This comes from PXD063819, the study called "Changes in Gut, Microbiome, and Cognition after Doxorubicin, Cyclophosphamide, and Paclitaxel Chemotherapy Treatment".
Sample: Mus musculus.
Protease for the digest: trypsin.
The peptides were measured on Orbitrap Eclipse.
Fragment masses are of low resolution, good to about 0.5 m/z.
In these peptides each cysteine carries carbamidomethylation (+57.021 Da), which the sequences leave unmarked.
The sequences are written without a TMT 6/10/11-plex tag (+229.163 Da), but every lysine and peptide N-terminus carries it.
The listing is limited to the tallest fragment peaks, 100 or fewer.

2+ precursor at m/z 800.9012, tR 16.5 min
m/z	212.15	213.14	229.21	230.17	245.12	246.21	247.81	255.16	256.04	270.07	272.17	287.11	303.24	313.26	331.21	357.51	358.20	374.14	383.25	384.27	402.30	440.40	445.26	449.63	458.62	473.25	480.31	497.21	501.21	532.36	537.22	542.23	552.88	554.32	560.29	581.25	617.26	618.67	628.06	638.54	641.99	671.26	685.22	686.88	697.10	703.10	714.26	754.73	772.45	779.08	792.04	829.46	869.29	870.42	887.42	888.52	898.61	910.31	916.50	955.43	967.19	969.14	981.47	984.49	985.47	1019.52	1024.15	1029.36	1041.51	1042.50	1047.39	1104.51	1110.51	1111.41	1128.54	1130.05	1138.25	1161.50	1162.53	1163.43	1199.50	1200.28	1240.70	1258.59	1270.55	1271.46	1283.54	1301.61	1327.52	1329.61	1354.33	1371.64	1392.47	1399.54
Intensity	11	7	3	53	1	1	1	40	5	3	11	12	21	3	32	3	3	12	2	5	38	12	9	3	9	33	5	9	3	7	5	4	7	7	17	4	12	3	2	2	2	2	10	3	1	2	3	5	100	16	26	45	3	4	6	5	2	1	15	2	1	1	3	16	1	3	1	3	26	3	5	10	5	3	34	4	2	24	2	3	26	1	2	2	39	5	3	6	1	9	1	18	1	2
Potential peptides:
1. TAASGPDSMGGPAPR [very strong]
Mods: only the fixed ones
Chemical formula: C63[13C]4H110N19[15N]O23S
Error: +0.0 ppm
Matched intensity: 75%
Cleavages seen: 13 of 14
Protein match: Protein YIF1A (Yif1a, Q91XB7)
Measured neutral mass: 1599.788 Da
Order taken from the database: P14-R15
Fragment matches: 255.16: y(2)-NH3, 272.17: y(2), 303.24: a(1), 331.21: b(1), 374.14: a(2), 384.27: b(2)-H2O, 402.30: b(2), 440.40: y(4), 445.26: a(3), 473.25: b(3), 480.31: y(5)-NH3, 497.21: y(5), 532.36: a(4), 537.22: y(6)-NH3, 542.23: b(4)-H2O, 554.32: y(6), 560.29: b(4), 617.26: b(5), 685.22: y(7), 772.45: y(8), 792.04: p-H2O++, 829.46: b(7), 870.42: y(9)-NH3, 887.42: y(9), 916.50: b(8), 984.49: y(10), 985.47: y(10) 13C, 1019.52: a(9), 1041.51: y(11), 1042.50: y(11) 13C, 1047.39: b(9), 1104.51: b(10), 1110.51: y(12)-H2O, 1128.54: y(12), 1161.50: b(11), 1162.53: b(11) 13C, 1199.50: y(13), 1258.59: b(12), 1270.55: y(14), 1271.46: y(14) 13C, 1301.61: a(13), 1329.61: b(13)